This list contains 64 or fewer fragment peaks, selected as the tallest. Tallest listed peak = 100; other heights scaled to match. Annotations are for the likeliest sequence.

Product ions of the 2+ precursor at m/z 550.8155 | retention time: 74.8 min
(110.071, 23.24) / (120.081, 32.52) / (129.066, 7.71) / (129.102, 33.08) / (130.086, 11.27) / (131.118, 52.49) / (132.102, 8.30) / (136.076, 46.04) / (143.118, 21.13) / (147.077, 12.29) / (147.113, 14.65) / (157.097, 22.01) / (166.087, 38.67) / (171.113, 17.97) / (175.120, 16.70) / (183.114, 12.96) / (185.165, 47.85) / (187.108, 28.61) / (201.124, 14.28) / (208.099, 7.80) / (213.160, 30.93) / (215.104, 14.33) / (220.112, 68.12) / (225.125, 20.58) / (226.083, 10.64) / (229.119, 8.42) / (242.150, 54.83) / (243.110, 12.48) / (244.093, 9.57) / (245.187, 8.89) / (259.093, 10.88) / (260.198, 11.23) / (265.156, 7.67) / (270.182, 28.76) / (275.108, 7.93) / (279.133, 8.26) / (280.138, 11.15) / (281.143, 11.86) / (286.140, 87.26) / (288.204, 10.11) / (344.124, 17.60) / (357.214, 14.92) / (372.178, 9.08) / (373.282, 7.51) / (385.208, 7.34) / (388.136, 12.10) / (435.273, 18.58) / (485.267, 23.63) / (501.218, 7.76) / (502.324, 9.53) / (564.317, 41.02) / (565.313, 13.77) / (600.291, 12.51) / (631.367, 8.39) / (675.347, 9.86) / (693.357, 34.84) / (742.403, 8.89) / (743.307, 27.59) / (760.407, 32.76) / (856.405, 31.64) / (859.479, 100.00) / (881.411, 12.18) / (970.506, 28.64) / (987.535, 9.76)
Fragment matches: {"147.113": "y1", "260.198": "y2", "373.282": "y3", "502.324": "y4", "631.367": "y5", "760.407": "y6", "859.479": "y7", "987.535": "y8", "242.150": "b2", "129.102": "y1-H2O", "130.086": "y1-NH3", "742.403": "y6-H2O", "970.506": "y8-NH3", "485.267": "y8-H2O²⁺", "225.125": "b2-NH3", "372.178": "internal-EEL", "388.136": "internal-EEE", "501.218": "internal-EEEL"}
Possible sequences: {"LQVEEELLK": "99%"}
Calculated monoisotopic mass: 1099.6125 Da
Precursor error: +3.6 ppm
Explained intensity: 29%
Backbone bonds with an ion: 8 of 8
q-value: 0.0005
Protein match: FACT complex subunit (supt16h, A5A4L9)
Position in protein: 306-314
Protein's organism: Danio rerio

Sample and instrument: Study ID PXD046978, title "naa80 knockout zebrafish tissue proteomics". Taxonomy: Danio rerio. The digesting enzyme was trypsin. Fragmentation: HCD; instrument: Orbitrap Exploris 480.